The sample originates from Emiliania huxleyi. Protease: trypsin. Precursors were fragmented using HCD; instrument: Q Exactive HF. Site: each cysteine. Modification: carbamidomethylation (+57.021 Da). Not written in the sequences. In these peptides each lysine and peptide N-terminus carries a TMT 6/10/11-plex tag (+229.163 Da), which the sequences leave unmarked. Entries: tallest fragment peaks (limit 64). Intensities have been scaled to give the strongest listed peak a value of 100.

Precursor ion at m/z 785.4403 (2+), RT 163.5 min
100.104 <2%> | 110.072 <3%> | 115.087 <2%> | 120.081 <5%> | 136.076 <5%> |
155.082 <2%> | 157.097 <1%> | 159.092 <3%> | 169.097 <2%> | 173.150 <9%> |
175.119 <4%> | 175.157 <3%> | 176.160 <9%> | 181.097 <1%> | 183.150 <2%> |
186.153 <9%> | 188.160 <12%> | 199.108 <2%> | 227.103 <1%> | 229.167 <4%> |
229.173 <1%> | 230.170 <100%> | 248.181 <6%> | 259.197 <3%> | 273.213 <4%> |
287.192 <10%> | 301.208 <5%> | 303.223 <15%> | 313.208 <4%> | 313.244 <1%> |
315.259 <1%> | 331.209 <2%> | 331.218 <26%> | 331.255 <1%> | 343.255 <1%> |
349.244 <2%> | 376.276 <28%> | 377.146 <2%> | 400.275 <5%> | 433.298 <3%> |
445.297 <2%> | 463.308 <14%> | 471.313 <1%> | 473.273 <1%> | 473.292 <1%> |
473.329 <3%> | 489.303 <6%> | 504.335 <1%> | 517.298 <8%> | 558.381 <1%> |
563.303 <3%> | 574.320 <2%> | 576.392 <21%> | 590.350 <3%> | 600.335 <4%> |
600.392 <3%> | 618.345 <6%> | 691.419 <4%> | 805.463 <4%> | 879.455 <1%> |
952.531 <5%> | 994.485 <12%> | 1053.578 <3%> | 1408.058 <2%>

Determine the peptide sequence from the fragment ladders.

At charge 2+, a precursor m/z of 785.4403 gives a neutral mass of 1568.866 Da.

y ions: C-terminus first, starting mass water plus a proton (19.018):
y1 376.276: +357.258 = K(+229.16)
y2 463.308: +87.032 = S
y3 576.392: +113.084 = L/I
y4 691.419: +115.027 = D
y5 805.463: +114.044 = N
y6 952.531: +147.068 = F
y7 1053.578: +101.047 = T
How far from the last y ion to MH+? 516.30 = a gap, perhaps M + R, or T + W, after taking off the terminal +229.16

We read the b series from the N-terminus, starting from a proton (1.007):
b1 331.218: +330.211 = T with the terminal +229.16
b2 517.298: +186.080 = W
b3 618.345: +101.047 = T
b5 879.455: +261.110 = a gap, perhaps F + N
b6 994.485: +115.030 = D
From the final b ion to the whole peptide (MH+ minus water): 557.38 = a gap (residues unknown)

The peptide that matches is TWTFNDLSK, with a calculated mass of 1568.860 Da. The steps do not tell L from I, so the letters chosen there are not shown by the ladders.

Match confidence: firm, 99%
Peak annotations: 376.276 = y1, 463.308 = y2, 576.392 = y3, 691.419 = y4, 805.463 = y5, 952.531 = y6, 1053.578 = y7, 331.218 = b1, 517.298 = b2, 618.345 = b3, 879.455 = b5, 994.485 = b6, 445.297 = y2-H2O, 558.381 = y3-H2O, 600.335 = b3-H2O, 303.223 = a1, 489.303 = a2, 590.350 = a3, 377.146 = internal FND, 120.081 = immonium F, 159.092 = immonium W, 230.170 = tag ion